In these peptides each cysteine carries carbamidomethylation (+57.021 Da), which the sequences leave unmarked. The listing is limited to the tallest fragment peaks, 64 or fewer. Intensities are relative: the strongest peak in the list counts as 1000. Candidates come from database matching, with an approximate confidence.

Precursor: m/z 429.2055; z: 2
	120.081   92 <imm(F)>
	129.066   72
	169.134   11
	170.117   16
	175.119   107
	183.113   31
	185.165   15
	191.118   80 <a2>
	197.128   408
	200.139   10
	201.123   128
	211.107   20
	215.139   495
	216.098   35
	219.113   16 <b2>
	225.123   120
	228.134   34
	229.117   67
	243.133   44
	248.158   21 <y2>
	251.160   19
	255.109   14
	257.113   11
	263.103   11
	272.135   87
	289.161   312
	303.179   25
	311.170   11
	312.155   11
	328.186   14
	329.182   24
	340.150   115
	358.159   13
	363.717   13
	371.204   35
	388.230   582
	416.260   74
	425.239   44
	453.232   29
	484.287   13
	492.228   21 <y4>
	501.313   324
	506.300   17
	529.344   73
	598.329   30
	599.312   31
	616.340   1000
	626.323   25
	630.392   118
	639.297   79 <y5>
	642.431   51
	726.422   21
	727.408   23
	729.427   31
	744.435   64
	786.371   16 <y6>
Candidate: AFFDETK
Chance of being right: 90%
Modified residues: none | Elemental formula: C40H56N8O13 | Monoisotopic mass: 856.3967 Da | Mass error: -0.3 ppm | Intensity explained: 6% | Observed mass: 856.396 Da
Likely interfering peptide: EIDLVNR, charge 2, m/z 429.74; its peaks: y1 175.119, b2 243.133, y2 289.161, b3 358.159, y3 388.230, y4 501.313, y5 616.340, y6 729.427

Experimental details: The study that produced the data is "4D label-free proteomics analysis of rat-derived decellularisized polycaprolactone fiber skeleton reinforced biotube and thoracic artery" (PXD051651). The sample analysed here came from Rattus norvegicus. The study profiles the proteins in two decellularized rat-derived scaffolds to judge their capacity to induce vascular regeneration as vascular grafts. It compares a decellularized polycaprolactone fiber skeleton reinforced biotube with decellularized thoracic artery using label-free proteomics. Sample details: material: decellularized polycaprolactone fiber reinforced biotube. For digestion, trypsin was used. Acquisition: HCD on Orbitrap Fusion.